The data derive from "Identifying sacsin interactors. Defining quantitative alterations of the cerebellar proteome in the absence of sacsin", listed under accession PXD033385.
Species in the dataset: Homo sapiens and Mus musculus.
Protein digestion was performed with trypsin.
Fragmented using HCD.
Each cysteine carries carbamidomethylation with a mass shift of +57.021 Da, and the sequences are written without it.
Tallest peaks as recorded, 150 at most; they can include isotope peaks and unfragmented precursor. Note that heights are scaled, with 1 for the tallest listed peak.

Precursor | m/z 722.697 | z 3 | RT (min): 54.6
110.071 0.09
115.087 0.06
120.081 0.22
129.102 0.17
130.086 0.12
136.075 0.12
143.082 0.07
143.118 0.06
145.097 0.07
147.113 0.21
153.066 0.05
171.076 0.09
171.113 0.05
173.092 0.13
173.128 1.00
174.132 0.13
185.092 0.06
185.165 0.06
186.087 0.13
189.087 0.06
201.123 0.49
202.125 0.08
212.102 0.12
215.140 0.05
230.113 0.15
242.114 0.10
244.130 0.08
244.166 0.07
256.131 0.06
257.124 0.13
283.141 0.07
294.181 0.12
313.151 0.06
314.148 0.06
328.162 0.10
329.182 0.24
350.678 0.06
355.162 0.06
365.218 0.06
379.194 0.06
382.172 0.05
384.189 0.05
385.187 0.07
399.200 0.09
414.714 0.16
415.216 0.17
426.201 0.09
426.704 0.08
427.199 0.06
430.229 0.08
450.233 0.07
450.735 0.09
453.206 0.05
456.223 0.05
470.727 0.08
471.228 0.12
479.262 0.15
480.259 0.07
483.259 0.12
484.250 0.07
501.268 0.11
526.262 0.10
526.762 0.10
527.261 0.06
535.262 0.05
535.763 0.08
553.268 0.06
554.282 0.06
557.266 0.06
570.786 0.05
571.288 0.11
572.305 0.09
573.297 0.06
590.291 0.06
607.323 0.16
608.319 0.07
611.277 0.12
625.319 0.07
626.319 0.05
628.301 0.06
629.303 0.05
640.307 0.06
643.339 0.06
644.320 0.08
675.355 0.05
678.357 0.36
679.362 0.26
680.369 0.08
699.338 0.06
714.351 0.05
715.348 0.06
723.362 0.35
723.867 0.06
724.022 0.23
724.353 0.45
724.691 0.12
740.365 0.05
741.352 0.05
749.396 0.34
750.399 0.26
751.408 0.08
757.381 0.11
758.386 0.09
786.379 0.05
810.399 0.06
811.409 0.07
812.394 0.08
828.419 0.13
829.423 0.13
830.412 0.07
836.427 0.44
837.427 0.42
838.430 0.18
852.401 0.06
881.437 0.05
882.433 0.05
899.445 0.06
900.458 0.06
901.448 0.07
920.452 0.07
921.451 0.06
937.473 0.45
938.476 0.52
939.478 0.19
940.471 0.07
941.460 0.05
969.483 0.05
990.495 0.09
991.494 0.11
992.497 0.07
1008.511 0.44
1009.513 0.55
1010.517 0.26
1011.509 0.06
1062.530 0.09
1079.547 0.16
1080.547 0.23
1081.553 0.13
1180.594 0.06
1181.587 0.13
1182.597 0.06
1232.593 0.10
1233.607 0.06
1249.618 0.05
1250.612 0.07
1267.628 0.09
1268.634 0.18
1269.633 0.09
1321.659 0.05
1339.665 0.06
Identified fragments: y1 +K 147.113 | y2 +F 294.181 | y3 +A 365.218 | y4 +N 479.262 | y5 +Q 607.323 | y6 +A 678.357 | y7 +A 749.396 | y8 +S 836.427 | y9 +T 937.473 | y10 +A 1008.511 | y11 +A 1079.547 | y12 +T 1180.594 | y13 +S 1267.628 | b2 +TV 201.123 | b3 +Q 329.182 | b4 +T 430.229 | b5 +A 501.268 | b6 +A 572.305 | b7 +A 643.339 | b8 +N 757.381 | b9 +A 828.419 | y1-H2O 129.102 | y1-NH3 130.086 | y5-NH3 590.291 | y9-NH3 920.452 | y10-H2O 990.495 | y11-NH3 1062.530 | y13-H2O 1249.618 | y13-NH3 1250.612 | b5-H2O 483.259 | b10-NH3 882.433 | a2 173.128 | internal AA-CO 115.087 | internal AA 143.082 | internal TA-CO 145.097 | internal ST-H2O 171.076 | internal TA 173.092 | internal AN 186.087 | internal ST 189.087 | internal QT-H2O 212.102 | internal QT 230.113 | internal TAA 244.130 | internal AAN 257.124 | internal AQN 314.148 | internal AAAN 328.162 | imm F 120.081 | a2 isotope 174.132 | b2 isotope 202.125 | y6 isotope 679.362 | y6 2nd isotope 680.369 | y7 isotope 750.399 | y7 2nd isotope 751.408 | b8 isotope 758.386 | b9 isotope 829.423 | y8 isotope 837.427 | y8 2nd isotope 838.430 | y9-NH3 isotope 921.451 | y9 isotope 938.476 | y9 2nd isotope 939.478 | y10-H2O isotope 991.494 | y10-H2O 2nd isotope 992.497 | y10 isotope 1009.513 | y10 2nd isotope 1010.517
Peptide call: TVQTAAANAASTAATSAAQNAFK
P(correct): 99%
Other candidates: none in contention
PTMs: none | Monoisotopic mass: 2165.0713 Da | Bond coverage: 21 of 22 | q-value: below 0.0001 | Organism: Mus musculus | Observed mass: 2165.069 Da | Order not fixed by the main ion series: T1-V2